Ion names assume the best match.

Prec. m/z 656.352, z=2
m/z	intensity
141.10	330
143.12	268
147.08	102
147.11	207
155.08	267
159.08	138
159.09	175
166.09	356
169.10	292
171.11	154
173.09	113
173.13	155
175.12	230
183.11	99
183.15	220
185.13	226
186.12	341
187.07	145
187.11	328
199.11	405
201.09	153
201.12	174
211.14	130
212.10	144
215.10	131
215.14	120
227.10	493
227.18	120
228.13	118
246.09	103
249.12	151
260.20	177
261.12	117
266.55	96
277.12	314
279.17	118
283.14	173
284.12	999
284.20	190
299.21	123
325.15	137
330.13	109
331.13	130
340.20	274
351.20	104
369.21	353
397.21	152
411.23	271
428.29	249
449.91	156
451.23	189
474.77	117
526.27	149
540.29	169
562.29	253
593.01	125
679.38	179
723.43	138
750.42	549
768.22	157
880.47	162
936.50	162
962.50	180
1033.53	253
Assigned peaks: 141.10 (a2) | 166.09 (y1) | 169.10 (b2) | 212.10 (internal PGG) | 279.17 (y2) | 283.14 (b4) | 284.12 (internal PEG) | 340.20 (internal PGGK) | 411.23 (b5) | 540.29 (b6) | 562.29 (y5) | 750.42 (b8) | 1033.53 (b11)
Ranked matches: {"APGGKEPLPEGLF": "very high, 99%"}
PTMs: none | Chemical formula: C61H94N14O18 | Calculated mass: 1310.6871 Da | Intensity explained: 31% | Observed mass: 1310.689 Da | Specificity: one end was not made by the enzyme

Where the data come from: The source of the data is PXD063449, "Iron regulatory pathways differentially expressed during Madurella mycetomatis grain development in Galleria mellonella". The sample was sourced from Madurella mycetomatis. Recorded for this sample: strain: MM55; material: mycelia; treatment: iron limitation; time: 7 days; medium: iron-deplete yeast nitrogen base with glucose and glutamine, pH 6.5; extract: SDS lysate, FASP tryptic digest. The proteins were cleaved with trypsin. The fragmentation method was HCD, and the measurements were made on Q Exactive.